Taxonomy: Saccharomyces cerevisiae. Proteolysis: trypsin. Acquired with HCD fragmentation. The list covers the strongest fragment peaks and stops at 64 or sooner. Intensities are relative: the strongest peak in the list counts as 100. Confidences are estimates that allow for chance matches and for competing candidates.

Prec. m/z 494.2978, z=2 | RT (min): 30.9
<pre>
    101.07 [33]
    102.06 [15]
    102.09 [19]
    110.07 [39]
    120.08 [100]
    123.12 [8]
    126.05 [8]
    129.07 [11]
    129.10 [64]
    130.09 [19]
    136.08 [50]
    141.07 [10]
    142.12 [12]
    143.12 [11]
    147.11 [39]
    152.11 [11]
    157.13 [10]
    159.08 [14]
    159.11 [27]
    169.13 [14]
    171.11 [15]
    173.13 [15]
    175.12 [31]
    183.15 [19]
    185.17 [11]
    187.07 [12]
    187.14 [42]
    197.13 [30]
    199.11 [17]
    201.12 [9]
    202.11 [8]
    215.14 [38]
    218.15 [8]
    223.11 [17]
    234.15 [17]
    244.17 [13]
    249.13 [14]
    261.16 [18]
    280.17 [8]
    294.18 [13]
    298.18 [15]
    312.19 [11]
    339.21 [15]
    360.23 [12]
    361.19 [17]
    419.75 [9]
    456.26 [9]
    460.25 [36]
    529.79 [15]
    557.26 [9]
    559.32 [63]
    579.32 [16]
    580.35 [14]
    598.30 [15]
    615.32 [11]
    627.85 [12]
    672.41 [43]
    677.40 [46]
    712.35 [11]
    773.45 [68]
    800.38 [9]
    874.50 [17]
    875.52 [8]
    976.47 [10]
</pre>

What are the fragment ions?
ion	m/z
y1	175.12
y3	361.19
y4	460.25
y5	559.32
y5²⁺	280.17
y6	672.41
y7	773.45
y8	874.50
b2	215.14
b2-H2O	197.13
b3-H2O	298.18
a2	187.14
imm. E	102.06

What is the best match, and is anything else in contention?
LTTLVVGER
Confidence in the match: 99%
Runners-up: -

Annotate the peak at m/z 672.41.
The annotation at m/z 672.41 is y6, which stands for the last 6 residues (LVVGER), charge 1+.

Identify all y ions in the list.
y1, y3, y4, y5, y6, y7 and y8.